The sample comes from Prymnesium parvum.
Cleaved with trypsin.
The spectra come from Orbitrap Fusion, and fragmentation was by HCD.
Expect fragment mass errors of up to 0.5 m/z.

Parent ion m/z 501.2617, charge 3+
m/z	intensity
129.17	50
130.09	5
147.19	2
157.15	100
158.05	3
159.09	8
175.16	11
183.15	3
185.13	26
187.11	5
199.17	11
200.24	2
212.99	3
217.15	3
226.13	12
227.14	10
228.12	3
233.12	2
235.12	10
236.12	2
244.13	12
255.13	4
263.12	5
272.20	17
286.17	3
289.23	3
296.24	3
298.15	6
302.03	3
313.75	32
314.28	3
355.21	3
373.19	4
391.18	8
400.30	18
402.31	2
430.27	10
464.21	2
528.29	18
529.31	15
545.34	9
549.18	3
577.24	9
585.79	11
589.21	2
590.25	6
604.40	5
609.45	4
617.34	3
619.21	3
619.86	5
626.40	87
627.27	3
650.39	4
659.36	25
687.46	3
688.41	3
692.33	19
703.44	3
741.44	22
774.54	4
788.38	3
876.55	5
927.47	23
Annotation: 157.15 a2 or y1-H2O, 159.09 immonium W, 175.16 y1, 185.13 b2, 255.13 y2-NH3, 272.20 y2, 313.75 y5 2+, 400.30 y3, 464.21 y7 2+, 528.29 y8 2+, 529.31 y4, 585.79 y9 2+, 626.40 y5, 627.27 y5 M+1, 659.36 y10 2+, 741.44 y6, 876.55 b7, 927.47 y7
Top candidate: AIFDKWDPEKPR [high]
Mods: none
Formula: C70H104N18O19
Calculated monoisotopic mass: 1500.7725 Da
Error: -6.1 ppm
Matched intensity: 60%
Backbone bonds with an ion: 10 of 11
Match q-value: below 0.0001
Protein match: Uncharacterized protein (AB1Y20_022078, A0AB34JF42)
Position in protein: 46-57
Neutral mass: 1500.763 Da
Residues the ladder does not order: A1-I2